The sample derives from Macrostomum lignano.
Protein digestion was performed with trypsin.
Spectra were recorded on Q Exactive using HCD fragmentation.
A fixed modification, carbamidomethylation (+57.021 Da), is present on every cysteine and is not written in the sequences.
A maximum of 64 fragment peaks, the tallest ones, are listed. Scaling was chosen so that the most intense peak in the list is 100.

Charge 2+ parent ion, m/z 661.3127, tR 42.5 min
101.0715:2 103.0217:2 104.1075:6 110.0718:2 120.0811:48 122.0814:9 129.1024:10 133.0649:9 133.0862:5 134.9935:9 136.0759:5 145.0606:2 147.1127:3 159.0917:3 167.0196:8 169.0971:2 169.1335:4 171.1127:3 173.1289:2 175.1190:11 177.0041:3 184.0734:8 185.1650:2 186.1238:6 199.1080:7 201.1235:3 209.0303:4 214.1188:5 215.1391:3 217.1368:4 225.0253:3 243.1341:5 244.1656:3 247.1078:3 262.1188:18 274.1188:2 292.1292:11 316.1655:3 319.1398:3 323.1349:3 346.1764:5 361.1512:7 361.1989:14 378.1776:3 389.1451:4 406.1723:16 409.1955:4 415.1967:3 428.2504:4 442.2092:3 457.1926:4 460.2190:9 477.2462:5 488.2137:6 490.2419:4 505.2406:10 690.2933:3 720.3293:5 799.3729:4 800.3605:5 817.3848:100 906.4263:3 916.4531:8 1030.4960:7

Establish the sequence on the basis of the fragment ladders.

The precursor is at m/z 661.3127, its charge is 2+, and its neutral mass is 1320.611 Da.

y series, C-terminal residue first, counted from water plus a proton (19.018):
y1 175.1190: +156.1012 = R
y2 361.1989: +186.0799 = W
y3 490.2419: +129.0430 = E
y5 720.3293: +230.0874 = possibly E + T (order not shown)
y6 817.3848: +97.0555 = P
y7 916.4531: +99.0683 = V
y8 1030.4960: +114.0429 = N
The last y ion falls 291.12 short of MH+, which corresponds to possibly Q + Y (order not shown)

b series read N-terminus first; origin at a proton (1.007):
b2 145.0606: +144.0533 = possibly G + S (order not shown)
b3 292.1292: +147.0686 = F
b4 406.1723: +114.0431 = N
b5 505.2406: +99.0683 = V

That gives (144.0533 Da)FNVP(230.0874 Da)EWR; these steps do not settle the rest.

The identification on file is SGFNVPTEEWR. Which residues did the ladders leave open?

144.0533 = SG (calculated 144.053)
230.0874 = TE (calculated 230.090)
Whole peptide: calculated 1320.610 Da, measured 1320.611.

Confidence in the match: very high, 99%
Peak annotations: 817.3848 y(6) | 120.0811 immonium F | 262.1188 internal FN | 406.1723 b(4) | 361.1989 y(2) | 292.1292 b(3) | 175.1190 y(1) | 505.2406 b(5) | 916.4531 y(7) | 1030.4960 y(8) | 199.1080 internal PT | 186.1238 internal NV-CO | 488.2137 b(5)-NH3 | 214.1188 internal NV | 477.2462 a(5) | 720.3293 y(5) | 800.3605 y(6)-NH3 | 389.1451 b(4)-NH3 | 409.1955 y(6)++ | 490.2419 y(3) | 799.3729 y(6)-H2O | 457.1926 internal PTEE | 319.1398 internal GFN | 378.1776 a(4) | 171.1127 internal PT-CO | 159.0917 immonium W | 145.0606 b(2) | 274.1188 b(3)-H2O